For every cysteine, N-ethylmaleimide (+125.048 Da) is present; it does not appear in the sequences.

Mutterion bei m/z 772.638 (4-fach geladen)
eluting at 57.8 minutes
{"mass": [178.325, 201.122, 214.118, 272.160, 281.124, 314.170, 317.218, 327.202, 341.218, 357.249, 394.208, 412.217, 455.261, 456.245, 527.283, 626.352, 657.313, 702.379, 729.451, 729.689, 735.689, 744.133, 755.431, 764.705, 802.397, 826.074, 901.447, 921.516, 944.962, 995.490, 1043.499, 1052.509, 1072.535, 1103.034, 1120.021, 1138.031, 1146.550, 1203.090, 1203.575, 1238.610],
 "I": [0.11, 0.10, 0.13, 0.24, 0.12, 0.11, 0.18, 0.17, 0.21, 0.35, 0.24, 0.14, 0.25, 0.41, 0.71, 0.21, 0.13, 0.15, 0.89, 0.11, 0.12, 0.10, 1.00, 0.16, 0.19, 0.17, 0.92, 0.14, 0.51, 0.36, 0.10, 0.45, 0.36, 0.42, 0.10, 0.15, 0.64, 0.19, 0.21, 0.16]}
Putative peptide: GGPSLSLALSTNTSPNGHSTTADGEQIHPLK - 90%
Modifications: none
Matched intensity: 52%
Bonds covered: 12 of 30
Peak assignments: 201.122: internal SL, 272.160: internal SLA, 281.124: b4-H2O, 357.249: y3, 394.208: b5-H2O, 412.217: b5, 735.689: y21³⁺, 744.133: y29⁴⁺, 764.705: y22³⁺, 802.397: y23³⁺, 826.074: y24³⁺, 901.447: y17²⁺, 921.516: y8, 944.962: y18²⁺, 995.490: y19²⁺, 1043.499: y20-H2O²⁺, 1052.509: y20²⁺, 1103.034: y21²⁺, 1138.031: y22-NH3²⁺, 1146.550: y22²⁺, 1203.090: y23²⁺, 1238.610: y24²⁺

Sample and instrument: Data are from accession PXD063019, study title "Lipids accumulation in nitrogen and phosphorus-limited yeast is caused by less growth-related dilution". The study covers Yarrowia lipolytica and Rhodotorula toruloides. Experimental condition: strain: IFO0880; material: cells; method: label-free data-dependent acquisition, Orbitrap Fusion Lumos. The protease used was trypsin. Fragmentation: HCD.